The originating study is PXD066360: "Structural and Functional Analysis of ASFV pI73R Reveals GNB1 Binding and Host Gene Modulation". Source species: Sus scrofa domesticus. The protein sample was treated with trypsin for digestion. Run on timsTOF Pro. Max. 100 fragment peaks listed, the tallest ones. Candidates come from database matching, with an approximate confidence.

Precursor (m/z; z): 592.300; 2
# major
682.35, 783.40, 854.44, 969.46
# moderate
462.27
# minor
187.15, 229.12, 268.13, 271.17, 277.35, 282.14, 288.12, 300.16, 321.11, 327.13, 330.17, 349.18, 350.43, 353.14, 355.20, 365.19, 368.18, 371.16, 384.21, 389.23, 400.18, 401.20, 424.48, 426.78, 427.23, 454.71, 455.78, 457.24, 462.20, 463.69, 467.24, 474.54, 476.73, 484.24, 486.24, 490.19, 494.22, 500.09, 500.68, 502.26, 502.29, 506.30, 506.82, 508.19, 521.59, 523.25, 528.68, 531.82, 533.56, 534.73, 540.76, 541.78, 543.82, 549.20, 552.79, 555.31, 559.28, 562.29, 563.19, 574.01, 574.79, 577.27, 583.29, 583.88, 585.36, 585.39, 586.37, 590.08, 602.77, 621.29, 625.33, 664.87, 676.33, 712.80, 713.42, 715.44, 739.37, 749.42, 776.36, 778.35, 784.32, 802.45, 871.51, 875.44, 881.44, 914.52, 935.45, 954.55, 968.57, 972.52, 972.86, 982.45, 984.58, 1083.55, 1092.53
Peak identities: a2 187.15, LD internal 229.12, DAT internal 288.12, b3 330.17, y3 349.18, b4 401.20, y4 462.27, y9-NH3++ 476.73, b5-H2O 484.24, b5 502.26, y10++ 541.78, b6 559.28, precursor-H2O++ 583.29, y5 625.33, y6 682.35, y7 783.40, y8 854.44, y9 969.46
Match: TLDATGYLSSR - confident, 99%
Modifications: none
Elemental formula: C50H82N14O19
Explained intensity: 68%
Bonds covered: 8 of 10
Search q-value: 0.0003
Source protein: carnitine O-palmitoyltransferase (CPT1A, A0A0B8RVZ5)